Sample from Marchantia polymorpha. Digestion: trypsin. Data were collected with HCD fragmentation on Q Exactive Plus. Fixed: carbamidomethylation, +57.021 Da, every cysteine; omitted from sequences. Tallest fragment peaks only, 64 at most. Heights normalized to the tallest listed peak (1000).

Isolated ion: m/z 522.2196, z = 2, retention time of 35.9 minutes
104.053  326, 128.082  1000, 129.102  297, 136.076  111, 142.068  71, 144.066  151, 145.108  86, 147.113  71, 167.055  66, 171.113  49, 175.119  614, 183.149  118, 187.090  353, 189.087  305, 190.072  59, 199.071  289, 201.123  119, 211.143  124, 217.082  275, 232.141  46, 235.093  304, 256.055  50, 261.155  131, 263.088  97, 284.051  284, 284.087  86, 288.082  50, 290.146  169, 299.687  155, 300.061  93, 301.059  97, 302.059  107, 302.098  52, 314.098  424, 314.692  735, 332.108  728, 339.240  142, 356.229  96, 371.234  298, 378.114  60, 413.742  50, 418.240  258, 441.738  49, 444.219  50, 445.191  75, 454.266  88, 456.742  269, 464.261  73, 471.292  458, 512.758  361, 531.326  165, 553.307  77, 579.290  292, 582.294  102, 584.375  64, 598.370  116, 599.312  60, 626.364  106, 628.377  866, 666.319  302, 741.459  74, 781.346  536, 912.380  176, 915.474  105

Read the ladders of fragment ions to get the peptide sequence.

The neutral mass calculated from the precursor m/z 522.2196 and charge 2+ is 1042.425 Da.

From the C-terminus, the y series, with water plus one proton (19.018) as its origin:
y1 175.119: +156.101 = R
y2 232.141: +57.022 = G
y ion 579.290: +347.149 = a gap, not read here
y ion 666.319: +87.029 = S
y ion 781.346: +115.027 = D
y ion 912.380: +131.034 = M
From the last y ion up to MH+: 131.05 = M

b-ion series, N-terminus onward, starting at 1.007 (a proton):
b2 263.088: +262.081 = a gap that fits D + F, or D + M(+15.99), or M + M (order open)
b3 378.114: +115.026 = D

That gives MMDS[347.149]GR; these steps do not settle the rest.

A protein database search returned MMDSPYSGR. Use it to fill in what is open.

The gap of 347.149 is PYS, calculated 347.148.
Calculated mass 1042.421 Da; observed 1042.425 Da.

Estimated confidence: 0.99
Assignments:
175.119  y1
781.346  y7
104.053  imm. M
235.093  a2
666.319  y6
579.290  y5
912.380  y8
290.146  y5++
136.076  imm. Y
263.088  b2
378.114  b3
232.141  y2